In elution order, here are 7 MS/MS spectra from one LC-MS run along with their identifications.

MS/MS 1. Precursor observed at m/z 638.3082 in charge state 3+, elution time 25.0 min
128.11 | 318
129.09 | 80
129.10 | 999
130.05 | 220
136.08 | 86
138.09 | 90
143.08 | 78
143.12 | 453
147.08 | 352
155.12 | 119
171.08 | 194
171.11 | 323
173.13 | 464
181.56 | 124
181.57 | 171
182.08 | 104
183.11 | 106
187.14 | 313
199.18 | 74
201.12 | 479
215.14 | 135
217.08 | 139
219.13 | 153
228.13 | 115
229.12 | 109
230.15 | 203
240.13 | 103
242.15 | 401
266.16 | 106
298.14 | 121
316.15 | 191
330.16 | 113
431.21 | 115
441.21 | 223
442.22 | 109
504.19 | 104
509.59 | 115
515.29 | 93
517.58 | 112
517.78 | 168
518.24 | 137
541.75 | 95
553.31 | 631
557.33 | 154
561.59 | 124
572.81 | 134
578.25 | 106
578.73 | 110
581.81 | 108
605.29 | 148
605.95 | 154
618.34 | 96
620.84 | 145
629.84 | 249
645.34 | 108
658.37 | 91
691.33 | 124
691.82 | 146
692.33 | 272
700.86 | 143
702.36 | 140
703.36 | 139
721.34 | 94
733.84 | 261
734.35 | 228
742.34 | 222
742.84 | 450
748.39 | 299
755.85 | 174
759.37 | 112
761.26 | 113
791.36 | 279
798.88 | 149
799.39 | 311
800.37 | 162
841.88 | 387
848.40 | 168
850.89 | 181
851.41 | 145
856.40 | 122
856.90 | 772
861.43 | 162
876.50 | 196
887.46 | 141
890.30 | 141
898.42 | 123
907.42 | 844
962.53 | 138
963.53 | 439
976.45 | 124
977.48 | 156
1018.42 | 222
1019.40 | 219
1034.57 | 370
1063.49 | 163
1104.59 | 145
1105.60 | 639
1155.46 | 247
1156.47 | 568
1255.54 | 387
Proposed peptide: VTDLTKVHKEC(cam)C(cam)HGDL as its M+1 isotope
Estimated confidence: confident
What each peak is: 173.13 is a2, 183.11 is b2-H2O, 201.12 is b2, 229.12 is y2-H2O, 298.14 is b3-H2O, 316.15 is b3, 441.21 is y4, 578.25 is y9(2+), 658.37 is b6, 691.82 is y11(2+), 692.33 is y11(2+) iso1, 733.84 is y12-NH3(2+), 742.34 is y12(2+), 742.84 is y12(2+) iso1, 761.26 is y6, 798.88 is y13(2+), 799.39 is y13(2+) iso1, 856.40 is y14(2+), 856.90 is y14(2+) iso1, 876.50 is b8-H2O, 890.30 is y7, 898.42 is y15-NH3(2+), 1018.42 is y8, 1155.46 is y9, 1156.47 is y9 iso1

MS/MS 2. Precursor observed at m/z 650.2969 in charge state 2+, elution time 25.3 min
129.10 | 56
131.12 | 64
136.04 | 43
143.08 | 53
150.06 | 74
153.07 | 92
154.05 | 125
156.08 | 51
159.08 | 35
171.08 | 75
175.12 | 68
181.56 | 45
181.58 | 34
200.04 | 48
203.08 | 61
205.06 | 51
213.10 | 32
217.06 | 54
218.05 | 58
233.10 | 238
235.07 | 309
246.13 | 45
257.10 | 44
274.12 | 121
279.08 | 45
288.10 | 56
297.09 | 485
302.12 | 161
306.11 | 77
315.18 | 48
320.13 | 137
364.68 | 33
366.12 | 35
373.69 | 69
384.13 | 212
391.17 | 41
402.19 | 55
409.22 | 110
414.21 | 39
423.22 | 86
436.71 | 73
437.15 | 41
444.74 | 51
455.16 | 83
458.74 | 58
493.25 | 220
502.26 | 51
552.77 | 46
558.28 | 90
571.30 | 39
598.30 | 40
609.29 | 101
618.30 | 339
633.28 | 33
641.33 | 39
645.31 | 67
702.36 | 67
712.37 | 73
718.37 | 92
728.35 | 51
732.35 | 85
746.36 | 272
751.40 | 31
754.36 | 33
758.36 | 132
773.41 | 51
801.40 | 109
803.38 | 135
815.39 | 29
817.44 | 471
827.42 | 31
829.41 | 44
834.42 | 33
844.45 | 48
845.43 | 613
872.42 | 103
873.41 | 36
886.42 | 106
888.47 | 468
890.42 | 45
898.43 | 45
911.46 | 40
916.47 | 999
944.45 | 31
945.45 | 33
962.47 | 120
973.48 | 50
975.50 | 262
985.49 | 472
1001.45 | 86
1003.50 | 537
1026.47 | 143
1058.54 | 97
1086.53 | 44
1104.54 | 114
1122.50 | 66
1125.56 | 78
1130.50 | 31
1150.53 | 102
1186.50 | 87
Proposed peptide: IC(cam)QRSTVASM(ox)M
Estimated confidence: confident
What each peak is: 150.06 is y1, 159.08 is int AS, 217.06 is int SM(ox)-H2O, 233.10 is y2-CH4SO, 235.07 is int SM(ox), 246.13 is a2, 274.12 is b2, 279.08 is y2-H2O, 288.10 is int ASM(ox)-H2O, 297.09 is y2, 306.11 is int ASM(ox), 320.13 is y3-CH4SO, 364.68 is b6-H2O(2+), 366.12 is y3-H2O, 373.69 is b6(2+), 384.13 is y3, 391.17 is y4-CH4SO, 414.21 is b7-H2O(2+), 423.22 is b7(2+), 437.15 is y4-H2O, 455.16 is y4, 458.74 is b8(2+), 493.25 is b9-H2O(2+), 502.26 is b9(2+), 558.28 is b4, 618.30 is p-CH4SO(2+), 645.31 is b5, 718.37 is a6, 728.35 is b6-H2O, 746.36 is b6, 817.44 is a7, 827.42 is b7-H2O, 834.42 is y8-CH4SO, 845.43 is b7, 888.47 is a8, 916.47 is b8, 962.47 is y9-CH4SO, 975.50 is a9, 985.49 is b9-H2O, 1003.50 is b9, 1026.47 is y9, 1122.50 is y10-CH4SO, 1150.53 is b10, 1186.50 is y10

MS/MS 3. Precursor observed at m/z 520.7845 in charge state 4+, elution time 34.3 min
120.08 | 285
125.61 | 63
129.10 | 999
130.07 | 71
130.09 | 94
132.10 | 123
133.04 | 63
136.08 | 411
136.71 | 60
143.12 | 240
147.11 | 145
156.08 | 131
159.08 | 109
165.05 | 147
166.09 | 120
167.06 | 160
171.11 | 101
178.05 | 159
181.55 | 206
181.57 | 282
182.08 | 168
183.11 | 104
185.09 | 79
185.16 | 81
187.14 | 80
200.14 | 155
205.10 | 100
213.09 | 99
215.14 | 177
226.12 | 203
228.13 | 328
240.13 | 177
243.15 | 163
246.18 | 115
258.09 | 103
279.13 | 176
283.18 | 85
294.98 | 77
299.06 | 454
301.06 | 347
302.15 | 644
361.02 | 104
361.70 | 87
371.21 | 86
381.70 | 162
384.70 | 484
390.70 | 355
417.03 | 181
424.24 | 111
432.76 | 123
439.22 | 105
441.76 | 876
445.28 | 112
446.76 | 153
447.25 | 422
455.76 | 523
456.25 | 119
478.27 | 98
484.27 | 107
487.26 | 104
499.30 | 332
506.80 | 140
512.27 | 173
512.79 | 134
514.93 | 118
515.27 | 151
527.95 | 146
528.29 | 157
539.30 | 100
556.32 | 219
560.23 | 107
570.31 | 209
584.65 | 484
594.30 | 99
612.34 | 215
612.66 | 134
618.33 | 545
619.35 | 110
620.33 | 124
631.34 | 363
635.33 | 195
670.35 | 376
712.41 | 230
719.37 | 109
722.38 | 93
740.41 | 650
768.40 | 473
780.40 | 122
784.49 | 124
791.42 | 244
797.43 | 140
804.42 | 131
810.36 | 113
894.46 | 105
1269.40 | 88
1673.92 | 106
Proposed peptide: GGLTGLNKAETAAKHGEAQVK
Estimated confidence: confident
What each peak is: 129.10 is y1-H2O, 130.09 is y1-NH3, 147.11 is y1, 200.14 is a3, 228.13 is b3, 246.18 is y2, 371.21 is b8(2+), 384.70 is y7(2+), 445.28 is y4, 484.27 is y9(2+), 527.95 is y15(3+), 570.31 is y11(2+), 584.65 is y17(3+), 618.33 is y18(3+), 631.34 is y6, 670.35 is y13(2+), 768.40 is y7, 791.42 is y15(2+)

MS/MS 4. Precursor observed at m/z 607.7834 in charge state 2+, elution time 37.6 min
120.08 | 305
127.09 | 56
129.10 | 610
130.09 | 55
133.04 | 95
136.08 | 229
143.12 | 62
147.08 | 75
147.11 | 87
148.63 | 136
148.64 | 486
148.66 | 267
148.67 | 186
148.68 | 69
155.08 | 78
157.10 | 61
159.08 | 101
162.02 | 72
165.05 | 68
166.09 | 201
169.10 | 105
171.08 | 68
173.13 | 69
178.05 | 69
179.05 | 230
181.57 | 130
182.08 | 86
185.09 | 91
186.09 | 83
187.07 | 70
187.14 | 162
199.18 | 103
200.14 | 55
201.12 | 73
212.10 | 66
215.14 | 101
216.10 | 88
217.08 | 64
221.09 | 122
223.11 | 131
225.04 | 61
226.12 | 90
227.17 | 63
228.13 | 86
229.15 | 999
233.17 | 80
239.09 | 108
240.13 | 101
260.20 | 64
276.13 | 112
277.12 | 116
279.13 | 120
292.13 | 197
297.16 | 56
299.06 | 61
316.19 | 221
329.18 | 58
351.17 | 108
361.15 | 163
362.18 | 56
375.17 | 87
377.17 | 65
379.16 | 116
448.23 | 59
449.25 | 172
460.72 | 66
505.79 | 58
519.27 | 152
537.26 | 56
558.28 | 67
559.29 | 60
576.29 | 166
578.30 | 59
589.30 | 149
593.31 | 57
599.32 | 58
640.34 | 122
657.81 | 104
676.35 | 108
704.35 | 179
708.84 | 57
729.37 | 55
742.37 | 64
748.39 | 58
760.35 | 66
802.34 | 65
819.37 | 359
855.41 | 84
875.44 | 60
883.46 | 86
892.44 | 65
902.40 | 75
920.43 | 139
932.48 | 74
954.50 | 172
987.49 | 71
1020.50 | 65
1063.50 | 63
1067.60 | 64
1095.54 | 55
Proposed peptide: RFGSAGQDTQF as its M+1 isotope
Estimated confidence: confident
What each peak is: 120.08 is imm(F), 166.09 is y1, 276.13 is y2-H2O, 277.12 is y2-NH3, 448.23 is b4, 460.72 is b9(2+), 519.27 is b5, 558.28 is b6-H2O, 576.29 is b6, 704.35 is b7, 802.34 is b8-NH3, 819.37 is b8, 902.40 is b9-H2O, 920.43 is b9

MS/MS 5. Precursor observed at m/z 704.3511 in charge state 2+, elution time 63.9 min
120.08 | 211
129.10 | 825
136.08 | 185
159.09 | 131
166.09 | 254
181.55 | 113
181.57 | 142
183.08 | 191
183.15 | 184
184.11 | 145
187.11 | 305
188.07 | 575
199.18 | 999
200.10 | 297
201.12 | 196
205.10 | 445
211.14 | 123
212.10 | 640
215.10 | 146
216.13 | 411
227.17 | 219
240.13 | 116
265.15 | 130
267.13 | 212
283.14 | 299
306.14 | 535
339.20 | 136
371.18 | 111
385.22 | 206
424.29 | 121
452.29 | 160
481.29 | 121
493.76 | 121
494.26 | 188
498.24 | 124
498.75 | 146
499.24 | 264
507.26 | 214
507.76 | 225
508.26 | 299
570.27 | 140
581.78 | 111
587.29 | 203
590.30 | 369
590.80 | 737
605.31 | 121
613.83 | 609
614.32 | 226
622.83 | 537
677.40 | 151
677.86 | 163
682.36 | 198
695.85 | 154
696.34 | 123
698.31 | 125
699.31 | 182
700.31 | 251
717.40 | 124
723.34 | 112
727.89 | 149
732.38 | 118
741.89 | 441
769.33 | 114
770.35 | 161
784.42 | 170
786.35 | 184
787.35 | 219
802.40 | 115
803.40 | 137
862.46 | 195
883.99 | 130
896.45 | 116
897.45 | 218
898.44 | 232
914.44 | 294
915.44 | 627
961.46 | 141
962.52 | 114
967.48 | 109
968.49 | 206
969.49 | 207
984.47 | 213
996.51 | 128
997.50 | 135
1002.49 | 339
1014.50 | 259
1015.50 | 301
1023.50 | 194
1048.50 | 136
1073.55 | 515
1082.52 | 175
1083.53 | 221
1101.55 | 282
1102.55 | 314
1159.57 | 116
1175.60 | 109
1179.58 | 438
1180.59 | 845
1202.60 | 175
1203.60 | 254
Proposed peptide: DVETGRSVASVTW as its M+1 isotope
Estimated confidence: confident
What each peak is: 159.09 is imm(W), 187.11 is a2, 205.10 is y1, 215.10 is b2, 306.14 is y2, 897.45 is b9-H2O, 898.44 is b9-H2O iso1, 915.44 is b9, 984.47 is b10-H2O, 1002.49 is b10, 1073.55 is a11, 1083.53 is b11-H2O, 1101.55 is b11, 1102.55 is b11 iso1, 1202.60 is b12, 1203.60 is b12 iso1

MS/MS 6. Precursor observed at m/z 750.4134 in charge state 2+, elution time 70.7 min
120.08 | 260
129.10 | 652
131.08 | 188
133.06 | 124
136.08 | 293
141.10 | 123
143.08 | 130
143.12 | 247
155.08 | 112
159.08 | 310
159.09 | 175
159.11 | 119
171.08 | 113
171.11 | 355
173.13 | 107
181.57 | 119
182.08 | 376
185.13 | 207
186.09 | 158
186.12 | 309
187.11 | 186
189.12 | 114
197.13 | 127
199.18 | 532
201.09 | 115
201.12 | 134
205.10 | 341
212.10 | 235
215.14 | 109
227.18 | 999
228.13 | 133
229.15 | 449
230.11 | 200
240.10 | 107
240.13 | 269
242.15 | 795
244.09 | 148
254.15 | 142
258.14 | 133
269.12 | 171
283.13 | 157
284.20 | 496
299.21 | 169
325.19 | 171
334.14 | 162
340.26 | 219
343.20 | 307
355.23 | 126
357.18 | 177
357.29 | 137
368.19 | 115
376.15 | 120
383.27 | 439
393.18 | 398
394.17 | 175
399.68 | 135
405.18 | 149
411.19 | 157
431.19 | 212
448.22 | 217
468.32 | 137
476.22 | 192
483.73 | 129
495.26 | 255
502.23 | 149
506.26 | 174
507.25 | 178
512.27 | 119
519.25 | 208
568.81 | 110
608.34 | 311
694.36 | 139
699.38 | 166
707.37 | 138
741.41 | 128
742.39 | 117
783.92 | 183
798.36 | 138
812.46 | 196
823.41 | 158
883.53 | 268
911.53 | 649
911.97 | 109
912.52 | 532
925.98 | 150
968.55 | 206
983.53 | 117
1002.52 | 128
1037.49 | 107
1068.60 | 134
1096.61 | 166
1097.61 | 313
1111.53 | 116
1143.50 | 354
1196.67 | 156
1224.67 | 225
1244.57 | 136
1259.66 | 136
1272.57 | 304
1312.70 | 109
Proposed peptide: GLATAERLVGQGASAV
Estimated confidence: confident
What each peak is: 143.12 is a2, 171.11 is b2, 189.12 is y2, 242.15 is b3, 258.14 is y3-H2O, 325.19 is b4-H2O, 343.20 is b4, 699.38 is b7, 741.41 is p-H2O(2+), 812.46 is b8, 883.53 is a9, 911.53 is b9, 968.55 is b10, 1096.61 is b11, 1196.67 is a13, 1224.67 is b13

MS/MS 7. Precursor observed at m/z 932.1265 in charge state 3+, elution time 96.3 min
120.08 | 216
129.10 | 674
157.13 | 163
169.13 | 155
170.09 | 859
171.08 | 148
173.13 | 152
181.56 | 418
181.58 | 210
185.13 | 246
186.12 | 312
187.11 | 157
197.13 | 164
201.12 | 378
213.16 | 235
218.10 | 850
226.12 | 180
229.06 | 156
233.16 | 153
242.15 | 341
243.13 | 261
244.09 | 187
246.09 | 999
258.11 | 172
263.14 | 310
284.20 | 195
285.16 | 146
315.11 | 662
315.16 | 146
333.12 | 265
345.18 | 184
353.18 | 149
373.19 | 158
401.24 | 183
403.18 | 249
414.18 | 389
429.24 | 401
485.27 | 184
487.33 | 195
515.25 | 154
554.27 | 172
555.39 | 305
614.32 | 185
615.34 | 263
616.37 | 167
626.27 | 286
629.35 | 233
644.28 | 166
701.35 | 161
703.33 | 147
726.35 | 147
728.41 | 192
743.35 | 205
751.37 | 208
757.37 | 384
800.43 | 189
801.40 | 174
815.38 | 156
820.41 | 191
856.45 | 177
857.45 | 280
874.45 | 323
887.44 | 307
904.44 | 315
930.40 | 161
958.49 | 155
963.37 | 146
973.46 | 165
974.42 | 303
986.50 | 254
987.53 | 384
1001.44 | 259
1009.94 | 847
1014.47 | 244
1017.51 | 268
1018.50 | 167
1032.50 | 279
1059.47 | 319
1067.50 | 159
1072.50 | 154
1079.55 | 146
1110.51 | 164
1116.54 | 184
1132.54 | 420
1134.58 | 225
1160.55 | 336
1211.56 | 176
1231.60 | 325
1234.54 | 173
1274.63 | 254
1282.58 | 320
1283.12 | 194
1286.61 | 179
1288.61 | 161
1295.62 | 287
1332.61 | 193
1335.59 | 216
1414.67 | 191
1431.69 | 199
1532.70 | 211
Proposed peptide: NMSVSEKLQDVGNEQFLEEEGKAVL as its M+1 isotope
Estimated confidence: fairly confident
What each peak is: 120.08 is imm(F), 213.16 is y2-H2O, 218.10 is a2, 229.06 is b2-NH3, 246.09 is b2, 284.20 is y3-H2O, 315.11 is b3-H2O, 333.12 is b3, 345.18 is int SEK, 403.18 is int SVSE, 414.18 is b4-H2O, 485.27 is y9-H2O(2+), 487.33 is y5, 616.37 is y6, 856.45 is y8-H2O, 857.45 is y8-H2O iso1, 874.45 is y8, 987.53 is y9, 1017.51 is b9, 1132.54 is b10, 1134.58 is y10, 1231.60 is b11, 1274.63 is y23(2+), 1288.61 is b12

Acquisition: Species of origin: Homo sapiens. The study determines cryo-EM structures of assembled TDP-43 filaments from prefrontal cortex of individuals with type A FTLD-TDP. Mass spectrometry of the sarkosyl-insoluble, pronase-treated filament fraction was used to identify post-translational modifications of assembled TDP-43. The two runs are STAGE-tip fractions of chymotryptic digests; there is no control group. Protease used: chymotrypsin. Fragmentation was carried out by HCD, with Orbitrap Eclipse as the instrument.